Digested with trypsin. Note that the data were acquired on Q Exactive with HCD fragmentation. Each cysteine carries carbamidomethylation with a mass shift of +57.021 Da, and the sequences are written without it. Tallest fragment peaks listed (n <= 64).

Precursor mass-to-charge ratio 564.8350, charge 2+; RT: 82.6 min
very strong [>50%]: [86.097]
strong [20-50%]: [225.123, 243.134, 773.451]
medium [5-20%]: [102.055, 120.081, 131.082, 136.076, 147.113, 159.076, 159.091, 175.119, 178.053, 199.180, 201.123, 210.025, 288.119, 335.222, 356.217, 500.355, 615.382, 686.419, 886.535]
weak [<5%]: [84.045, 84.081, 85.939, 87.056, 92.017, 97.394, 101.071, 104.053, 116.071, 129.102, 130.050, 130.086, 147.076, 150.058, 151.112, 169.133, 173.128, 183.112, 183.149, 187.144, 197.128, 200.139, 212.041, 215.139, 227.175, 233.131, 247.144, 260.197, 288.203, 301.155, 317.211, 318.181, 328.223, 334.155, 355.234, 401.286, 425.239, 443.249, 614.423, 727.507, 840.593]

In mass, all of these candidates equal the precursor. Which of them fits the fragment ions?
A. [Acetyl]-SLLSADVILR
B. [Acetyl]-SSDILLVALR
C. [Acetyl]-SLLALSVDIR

Answer: A ([Acetyl]-SLLSADVILR). Tally of matched b and y ions: 12 for A, 3 for B and 7 for C.

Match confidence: 0.99
Peak annotations: 175.12 [y1], 288.20 [y2], 401.29 [y3], 500.36 [y4], 615.38 [y5], 686.42 [y6], 773.45 [y7], 886.54 [y8], 130.05 [b1], 243.13 [b2], 356.22 [b3], 443.25 [b4], 225.12 [b2-18], 425.24 [b4-18], 102.06 [a1], 215.14 [a2], 328.22 [a3], 173.13 [internal-LS-28], 183.11 [internal-LS-18], 199.18 [internal-LL-28], 201.12 [internal-LS], 227.18 [internal-LL], 86.10 [immonium L/I]
Looks chimeric with: SAEILLQLLK, charge 2, m/z 564.36; its peaks: 147.11 [y1], 159.08 [b2], 260.20 [y2], 288.12 [b3], 614.42 [y5], 727.51 [y6], 840.59 [y7]